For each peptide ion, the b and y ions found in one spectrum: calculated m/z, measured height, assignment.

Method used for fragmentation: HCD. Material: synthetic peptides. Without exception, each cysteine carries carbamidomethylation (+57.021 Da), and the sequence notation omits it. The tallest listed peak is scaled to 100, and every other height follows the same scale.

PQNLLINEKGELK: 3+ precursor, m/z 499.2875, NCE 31
147.113 98 y(1)
226.119 58 b(2)
260.197 84 y(2)
340.162 44 b(3)
409.224 26 y(7)++
446.261 40 y(4)
453.246 100 b(4)
465.766 14 y(8)++
522.308 25 y(9)++
566.330 86 b(5)
574.356 41 y(5)
578.850 17 y(10)++
618.833 29 b(11)++
635.872 55 y(11)++
679.414 18 b(6)
703.398 34 y(6)
817.441 91 y(7)
922.499 15 b(8)
930.525 46 y(8)
1043.609 24 y(9)

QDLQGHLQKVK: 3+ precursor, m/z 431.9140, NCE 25
147.113 22 y(1)
244.093 7 b(2)
246.181 5 y(2)
357.177 8 b(3)
374.276 5 y(3)
376.742 8 y(6)++
405.253 100 y(7)++
469.283 33 y(8)++
502.335 10 y(4)
524.780 3 b(9)++
525.825 37 y(9)++
574.315 7 b(10)++
583.338 23 y(10)++
615.419 15 y(5)
752.478 3 y(6)
809.499 5 y(7)

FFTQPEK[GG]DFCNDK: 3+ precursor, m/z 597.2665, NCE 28
147.113 5 y(1)
262.140 2 y(2)
295.144 16 b(2)
376.183 3 y(3)
396.192 4 b(3)
520.727 5 y(7)++
524.250 3 b(4)
536.213 9 y(4)
585.248 1 y(8)++
621.303 2 b(5)
633.775 100 y(9)++
683.282 10 y(5)
697.804 3 y(10)++
748.328 21 y(11)++
750.346 2 b(6)
764.830 1 b(11)++
798.309 13 y(6)
821.862 12 y(12)++
1040.447 4 y(7)
1266.542 25 y(9)

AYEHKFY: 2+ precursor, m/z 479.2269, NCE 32
182.081 94 y(1)
235.108 81 b(2)
297.655 22 y(4)++
315.156 3 b(5)++
329.150 33 y(2)
362.177 26 y(5)++
364.150 4 b(3)
388.690 19 b(6)++
443.708 100 y(6)++
457.245 93 y(3)
501.209 33 b(4)
594.303 93 y(4)
629.304 52 b(5)
723.346 84 y(5)
776.373 38 b(6)
886.409 17 y(6)

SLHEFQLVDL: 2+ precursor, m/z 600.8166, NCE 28
132.102 23 y(1)
201.123 16 b(2)
247.129 72 y(2)
338.182 8 b(3)
346.197 5 y(3)
371.680 15 b(6)++
428.222 16 b(7)++
467.225 13 b(4)
477.756 2 b(8)++
535.269 4 b(9)++
614.293 13 b(5)
742.352 62 b(6)
855.436 100 b(7)
954.504 37 b(8)
1069.531 20 b(9)

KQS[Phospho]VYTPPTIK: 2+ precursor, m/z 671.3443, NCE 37
147.113 23 y(1)
257.161 16 b(2)
260.197 15 y(2)
361.245 5 y(3)
394.173 1 b(6)++
424.159 1 b(3)
458.297 16 y(4)
543.268 1 y(9)++
555.350 100 y(5)
656.398 13 y(6)
686.291 2 b(5)
787.339 8 b(6)
819.461 9 y(7)
918.529 7 y(8)
1085.528 1 y(9)

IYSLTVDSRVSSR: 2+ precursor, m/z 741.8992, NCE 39
175.119 39 y(1)
262.151 5 y(2)
277.155 42 b(2)
346.196 100 y(6)++
349.183 10 y(3)
364.187 30 b(3)
403.709 4 y(7)++
448.251 15 y(4)
453.244 4 y(8)++
503.767 6 y(9)++
560.309 9 y(10)++
578.318 1 b(5)
603.826 13 y(11)++
685.357 20 y(12)++
691.385 15 y(6)
792.414 1 b(7)
806.411 4 y(7)
905.480 3 y(8)
1006.528 5 y(9)
1035.547 2 b(9)
1119.612 1 y(10)
1206.644 3 y(11)
1308.679 2 b(12)

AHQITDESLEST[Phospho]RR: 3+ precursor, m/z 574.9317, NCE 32
175.119 10 y(1)
209.103 100 b(2)
337.162 32 b(3)
450.246 7 b(4)
529.237 2 y(8)++
599.266 3 y(4)
637.275 2 y(10)++
666.321 5 b(6)
693.817 2 y(11)++
728.309 1 y(5)
757.846 2 y(12)++
795.363 3 b(7)
882.395 3 b(8)
928.425 1 y(7)
1057.467 2 y(8)

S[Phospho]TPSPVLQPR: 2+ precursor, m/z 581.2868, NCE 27
175.119 2 y(1)
269.053 2 b(2)
272.172 16 y(2)
355.221 46 y(6)++
398.737 5 y(7)++
400.230 9 y(3)
447.264 100 y(8)++
453.138 2 b(4)
497.788 6 y(9)++
513.314 10 y(4)
612.383 4 y(5)
709.436 79 y(6)
796.468 79 y(7)
893.520 24 y(8)

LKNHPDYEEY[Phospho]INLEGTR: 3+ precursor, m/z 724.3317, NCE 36
175.119 17 y(1)
242.186 4 b(2)
276.167 3 y(2)
333.188 48 y(3)
353.188 4 b(6)++
356.229 4 b(3)
434.719 2 b(7)++
462.231 51 y(4)
493.288 25 b(4)
499.241 7 b(8)++
563.762 19 b(9)++
575.315 52 y(5)
685.277 25 b(10)++
689.358 100 y(6)
705.368 12 b(6)
733.814 1 y(11)++
741.819 2 b(11)++
798.840 2 b(12)++
802.442 31 y(7)
868.431 9 b(7)
948.414 2 b(15)++
997.474 13 b(8)
1029.452 2 y(16)++
1045.471 14 y(8)
1126.516 16 b(9)
1174.514 6 y(9)
1369.546 8 b(10)
1678.700 2 y(13)

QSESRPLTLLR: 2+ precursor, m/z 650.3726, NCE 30
175.119 100 y(1)
216.098 7 b(2)
288.203 12 y(2)
401.287 3 y(3)
478.306 95 y(8)++
506.775 5 b(9)++
586.343 22 y(10)++
588.274 17 b(5)
712.472 76 y(6)
899.458 5 b(8)
1012.542 15 b(9)
1125.626 44 b(10)

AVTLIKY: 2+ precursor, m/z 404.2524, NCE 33
171.113 43 b(2)
182.081 24 y(1)
272.160 8 b(3)
310.176 100 y(2)
385.245 4 b(4)
423.260 35 y(3)
536.344 15 y(4)
637.392 53 y(5)

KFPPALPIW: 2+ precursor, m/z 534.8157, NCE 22
205.097 62 y(1)
276.171 12 b(2)
318.181 5 y(2)
327.702 2 b(6)++
373.223 4 b(3)
376.229 35 b(7)++
415.234 43 y(3)
432.771 5 b(8)++
528.318 3 y(4)
541.313 4 b(5)
654.397 65 b(6)
696.408 9 y(6)
751.450 4 b(7)
793.461 21 y(7)
864.534 100 b(8)